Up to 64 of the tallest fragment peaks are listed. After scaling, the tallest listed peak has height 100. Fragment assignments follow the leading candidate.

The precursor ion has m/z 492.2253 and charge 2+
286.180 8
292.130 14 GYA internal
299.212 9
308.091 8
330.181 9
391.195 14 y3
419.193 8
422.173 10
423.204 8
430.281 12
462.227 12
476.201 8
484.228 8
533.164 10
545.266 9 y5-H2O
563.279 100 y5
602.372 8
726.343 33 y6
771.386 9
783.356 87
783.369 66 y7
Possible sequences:
1) AEGYATSER (confidence 98%)
Mods: none | Elemental formula: C40H62N12O17 | Calculated monoisotopic mass: 982.4356 Da | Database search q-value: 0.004 | Stretches of unproven order: A1-E2, A5-T6, S7-R9

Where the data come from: Peptides were generated by digestion with trypsin. Instrument for these spectra: timsTOF HT.